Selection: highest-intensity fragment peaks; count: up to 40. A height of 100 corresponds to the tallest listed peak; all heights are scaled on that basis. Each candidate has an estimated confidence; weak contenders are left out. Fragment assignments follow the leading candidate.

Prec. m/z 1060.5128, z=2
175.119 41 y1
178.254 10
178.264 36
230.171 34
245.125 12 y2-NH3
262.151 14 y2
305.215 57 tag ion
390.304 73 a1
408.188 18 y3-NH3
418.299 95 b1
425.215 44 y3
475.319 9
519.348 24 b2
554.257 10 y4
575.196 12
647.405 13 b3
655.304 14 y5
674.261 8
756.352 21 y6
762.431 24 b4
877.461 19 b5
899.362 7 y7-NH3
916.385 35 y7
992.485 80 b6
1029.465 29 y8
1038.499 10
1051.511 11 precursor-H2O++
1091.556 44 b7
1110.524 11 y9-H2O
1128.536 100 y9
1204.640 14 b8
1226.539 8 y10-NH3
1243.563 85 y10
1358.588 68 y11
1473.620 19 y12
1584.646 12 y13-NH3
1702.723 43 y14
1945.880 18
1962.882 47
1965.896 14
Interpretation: (tmtpro)-ITQDDDVIC(cam)TTEYSR
Estimated probability: 0.99
Competing matches: none
Formula: C82[13C]7H143N21[15N]2O34S
Calculated mass: 2119.0064 Da
Intensity explained: 84%
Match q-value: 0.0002
Source protein: Laminin subunit alpha-5 (Lama5, Q61001)
Residues: 212-226
Observed mass: 2119.011 Da
Order not shown by the fragments: none

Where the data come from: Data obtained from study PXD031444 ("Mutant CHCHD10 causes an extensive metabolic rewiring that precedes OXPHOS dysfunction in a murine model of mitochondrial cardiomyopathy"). organism=Mus musculus. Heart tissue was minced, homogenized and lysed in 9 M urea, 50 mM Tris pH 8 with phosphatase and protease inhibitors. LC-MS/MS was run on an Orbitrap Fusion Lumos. Recorded for this sample: material: heart. Digest: trypsin. Fragmentation: HCD; instrument: Orbitrap Fusion Lumos.